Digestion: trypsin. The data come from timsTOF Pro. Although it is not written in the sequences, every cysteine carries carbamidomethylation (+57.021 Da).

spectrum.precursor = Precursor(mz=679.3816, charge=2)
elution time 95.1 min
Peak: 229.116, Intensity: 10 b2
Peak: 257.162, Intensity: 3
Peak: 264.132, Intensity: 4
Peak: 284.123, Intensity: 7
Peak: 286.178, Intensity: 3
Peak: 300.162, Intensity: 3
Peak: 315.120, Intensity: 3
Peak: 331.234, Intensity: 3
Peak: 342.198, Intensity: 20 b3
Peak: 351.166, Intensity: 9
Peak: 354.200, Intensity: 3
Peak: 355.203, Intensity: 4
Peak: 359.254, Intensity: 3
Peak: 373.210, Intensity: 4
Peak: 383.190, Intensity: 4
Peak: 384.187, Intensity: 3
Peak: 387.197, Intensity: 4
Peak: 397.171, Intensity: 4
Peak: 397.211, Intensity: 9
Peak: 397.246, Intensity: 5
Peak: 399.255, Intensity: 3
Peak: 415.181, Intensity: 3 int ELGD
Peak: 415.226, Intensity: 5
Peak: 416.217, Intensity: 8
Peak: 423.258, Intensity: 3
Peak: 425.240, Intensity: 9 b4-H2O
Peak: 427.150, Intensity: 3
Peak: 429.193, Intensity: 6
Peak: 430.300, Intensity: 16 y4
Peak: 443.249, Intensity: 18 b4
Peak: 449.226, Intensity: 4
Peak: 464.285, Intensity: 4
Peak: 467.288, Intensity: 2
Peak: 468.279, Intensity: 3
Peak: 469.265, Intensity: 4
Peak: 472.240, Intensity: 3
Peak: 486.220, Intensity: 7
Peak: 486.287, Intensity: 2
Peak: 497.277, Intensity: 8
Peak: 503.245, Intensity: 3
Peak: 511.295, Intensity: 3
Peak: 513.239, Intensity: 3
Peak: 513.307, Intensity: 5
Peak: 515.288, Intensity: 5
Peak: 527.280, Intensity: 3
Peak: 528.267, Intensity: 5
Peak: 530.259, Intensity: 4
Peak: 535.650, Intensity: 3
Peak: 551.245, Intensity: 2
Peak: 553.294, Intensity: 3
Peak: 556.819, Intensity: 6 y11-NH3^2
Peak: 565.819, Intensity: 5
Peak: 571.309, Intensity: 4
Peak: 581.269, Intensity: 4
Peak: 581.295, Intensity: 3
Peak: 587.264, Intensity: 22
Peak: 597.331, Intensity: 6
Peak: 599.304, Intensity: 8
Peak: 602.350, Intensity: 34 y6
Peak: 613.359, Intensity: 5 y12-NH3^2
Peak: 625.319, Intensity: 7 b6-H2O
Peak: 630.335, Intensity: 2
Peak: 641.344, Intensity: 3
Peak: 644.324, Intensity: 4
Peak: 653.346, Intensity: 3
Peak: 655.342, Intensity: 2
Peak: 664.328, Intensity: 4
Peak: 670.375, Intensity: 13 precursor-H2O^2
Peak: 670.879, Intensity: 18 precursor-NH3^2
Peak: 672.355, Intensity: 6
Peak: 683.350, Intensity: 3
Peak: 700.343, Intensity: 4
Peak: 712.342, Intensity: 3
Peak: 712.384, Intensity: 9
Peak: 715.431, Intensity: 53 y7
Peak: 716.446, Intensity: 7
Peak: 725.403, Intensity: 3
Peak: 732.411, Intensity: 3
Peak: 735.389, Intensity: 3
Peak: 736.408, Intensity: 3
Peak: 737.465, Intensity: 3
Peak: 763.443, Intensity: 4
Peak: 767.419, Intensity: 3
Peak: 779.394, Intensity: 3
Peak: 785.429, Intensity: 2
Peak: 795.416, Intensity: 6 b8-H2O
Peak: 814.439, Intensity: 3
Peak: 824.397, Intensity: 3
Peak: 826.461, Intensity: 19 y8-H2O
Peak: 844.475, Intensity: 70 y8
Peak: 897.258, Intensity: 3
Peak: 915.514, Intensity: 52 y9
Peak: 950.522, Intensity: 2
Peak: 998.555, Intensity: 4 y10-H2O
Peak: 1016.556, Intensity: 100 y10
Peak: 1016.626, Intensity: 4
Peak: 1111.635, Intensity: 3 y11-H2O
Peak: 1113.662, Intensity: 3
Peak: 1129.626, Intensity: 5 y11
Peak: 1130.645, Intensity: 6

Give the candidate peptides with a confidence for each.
{"DLLTAELGDILGK": "99%"}

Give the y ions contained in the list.
y4, y6, y7, y8, y9, y10 and y11.